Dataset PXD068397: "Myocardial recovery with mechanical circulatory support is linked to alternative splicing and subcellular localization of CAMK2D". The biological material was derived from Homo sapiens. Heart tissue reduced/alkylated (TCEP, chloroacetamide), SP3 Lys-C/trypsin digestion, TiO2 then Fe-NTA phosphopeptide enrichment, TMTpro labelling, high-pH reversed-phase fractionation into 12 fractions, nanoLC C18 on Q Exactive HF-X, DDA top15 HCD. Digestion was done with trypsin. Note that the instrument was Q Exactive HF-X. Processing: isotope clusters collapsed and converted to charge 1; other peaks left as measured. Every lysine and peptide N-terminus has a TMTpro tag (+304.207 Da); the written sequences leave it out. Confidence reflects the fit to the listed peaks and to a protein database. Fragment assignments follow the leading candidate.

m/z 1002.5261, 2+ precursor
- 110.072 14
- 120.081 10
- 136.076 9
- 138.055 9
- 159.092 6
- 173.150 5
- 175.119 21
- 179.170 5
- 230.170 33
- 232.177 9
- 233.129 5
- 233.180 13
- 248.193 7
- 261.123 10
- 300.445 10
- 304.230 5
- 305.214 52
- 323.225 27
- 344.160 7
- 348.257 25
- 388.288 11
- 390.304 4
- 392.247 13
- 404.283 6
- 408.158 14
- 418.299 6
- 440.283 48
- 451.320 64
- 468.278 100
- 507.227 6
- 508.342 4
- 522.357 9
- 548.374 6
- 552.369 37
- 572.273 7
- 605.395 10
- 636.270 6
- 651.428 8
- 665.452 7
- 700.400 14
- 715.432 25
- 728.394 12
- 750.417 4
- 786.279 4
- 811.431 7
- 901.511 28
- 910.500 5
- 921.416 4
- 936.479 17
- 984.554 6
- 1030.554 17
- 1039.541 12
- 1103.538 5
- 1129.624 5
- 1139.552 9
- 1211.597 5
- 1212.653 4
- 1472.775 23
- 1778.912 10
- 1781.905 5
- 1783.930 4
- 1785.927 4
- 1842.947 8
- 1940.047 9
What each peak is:
| m/z | ion |
|---|---|
| 451.320 | y1 |
| 552.369 | y2 |
| 715.432 | y3 |
| 901.511 | y4 |
| 1030.554 | y5 |
| 1129.624 | y6 |
| 468.278 | b1 |
| 728.394 | b3 |
| 1103.538 | b6 |
| 1212.653 | y7-CH4SO |
| 1472.775 | y9-CH4SO |
| 811.431 | b4-CH4SO |
| 910.500 | b5-CH4SO |
| 1039.541 | b6-CH4SO |
| 440.283 | a1 |
| 700.400 | a3 |
| 233.129 | int. PY-CO |
| 261.123 | int. PY |
| 408.158 | int. PYM[Oxidation] |
| 507.227 | int. PYM[Oxidation]V |
| 636.270 | int. PYM[Oxidation]VE |
| 136.076 | Y immonium |
| 159.092 | W immonium |
| 305.214 | whole tag |
Interpretation: YPYM[Oxidation]VEWYTK (high)
Calculated monoisotopic mass: 2003.0360 Da; Bonds covered: 8 of 9; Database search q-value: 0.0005; Protein match: Cytosolic 5'-nucleotidase 3A (NT5C3A, Q9H0P0); Protein positions: 146-155; Precursor neutral mass: 2003.038 Da